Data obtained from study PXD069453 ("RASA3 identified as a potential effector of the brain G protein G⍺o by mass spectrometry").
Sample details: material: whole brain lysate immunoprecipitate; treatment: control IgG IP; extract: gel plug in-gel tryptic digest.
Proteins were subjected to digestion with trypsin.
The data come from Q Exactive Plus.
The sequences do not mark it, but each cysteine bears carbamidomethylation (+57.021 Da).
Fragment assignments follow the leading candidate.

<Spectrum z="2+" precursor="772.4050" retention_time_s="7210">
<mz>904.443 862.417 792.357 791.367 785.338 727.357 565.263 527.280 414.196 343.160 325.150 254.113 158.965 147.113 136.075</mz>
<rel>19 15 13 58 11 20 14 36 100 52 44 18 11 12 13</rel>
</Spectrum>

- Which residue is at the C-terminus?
  Residue: lysine (K).

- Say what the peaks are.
  147.11 is y1 +K; 565.26 is y5; 791.37 is y7 +PE; 904.44 is y8 +L; 343.16 is b4; 414.20 is b5 +A; 527.28 is b6 +L; 727.36 is y7-CH4SO; 254.11 is b3-H2O; 325.15 is b4-H2O

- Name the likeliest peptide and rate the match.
  1) [Acetyl]-AASAALILPESPSM[Oxidation]K | confident, 99%

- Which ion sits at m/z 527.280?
  That's b6 at m/z 527.280, in other words the first 6 residues (AASAAL), charge 1+.